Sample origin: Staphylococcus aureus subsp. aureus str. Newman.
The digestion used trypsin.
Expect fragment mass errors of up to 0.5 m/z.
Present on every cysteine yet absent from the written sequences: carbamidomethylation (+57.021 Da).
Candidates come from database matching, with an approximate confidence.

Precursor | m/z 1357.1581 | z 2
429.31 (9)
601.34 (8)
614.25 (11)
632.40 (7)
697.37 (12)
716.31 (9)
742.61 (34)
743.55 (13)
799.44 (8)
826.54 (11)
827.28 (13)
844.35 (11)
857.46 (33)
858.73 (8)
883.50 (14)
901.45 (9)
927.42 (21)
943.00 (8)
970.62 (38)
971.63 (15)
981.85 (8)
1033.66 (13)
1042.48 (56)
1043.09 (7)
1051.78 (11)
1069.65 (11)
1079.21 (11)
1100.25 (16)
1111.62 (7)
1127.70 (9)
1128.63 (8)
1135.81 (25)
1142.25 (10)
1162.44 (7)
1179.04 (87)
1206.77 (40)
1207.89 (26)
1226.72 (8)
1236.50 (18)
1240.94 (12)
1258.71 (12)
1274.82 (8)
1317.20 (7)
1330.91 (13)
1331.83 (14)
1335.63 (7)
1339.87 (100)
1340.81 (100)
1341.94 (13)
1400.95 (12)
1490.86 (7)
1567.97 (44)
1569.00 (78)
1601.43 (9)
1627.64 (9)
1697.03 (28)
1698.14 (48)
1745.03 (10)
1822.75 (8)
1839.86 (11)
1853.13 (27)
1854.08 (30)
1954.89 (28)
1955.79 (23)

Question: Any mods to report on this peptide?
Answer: No, nothing to report.

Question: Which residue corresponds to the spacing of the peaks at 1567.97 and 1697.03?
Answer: Gap of 129.06 observed, consistent with residue mass 129.04 for glutamate (E).

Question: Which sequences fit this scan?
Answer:
1. QNDSADTEGVEPTYHVLDLQNVLR [99%]

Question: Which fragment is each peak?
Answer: b6-NH3 614.25; y6 742.61; y6 M+1 743.55; b8-NH3 844.35; y7 857.46; b9-NH3 901.45; y16^2+ 927.42; y8 970.62; y8 M+1 971.63; y18^2+ 1042.48; b19^2+ 1043.09; y9-H2O 1051.78; y9 1069.65; y21^2+ 1179.04; y10 1206.77; y10 M+1 1207.89; b12-NH3 1226.72; y22^2+ 1236.50; b14-NH3 1490.86; y13 1567.97; y14 1697.03; b17-NH3 1839.86; y16 1853.13; y16 M+1 1854.08; b18-NH3 1954.89; b18-NH3 M+1 1955.79

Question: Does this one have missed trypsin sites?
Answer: There are none.

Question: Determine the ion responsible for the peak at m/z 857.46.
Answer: Ion: y7. m/z: 857.46. Corresponds to the last 7 residues (DLQNVLR), charge 1+.

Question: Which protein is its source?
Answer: Aspartyl/glutamyl-tRNA(Asn/Gln) amidotransferase subunit C (gatC, A6QIC9), residues 41 to 64.

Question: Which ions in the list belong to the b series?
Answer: b19.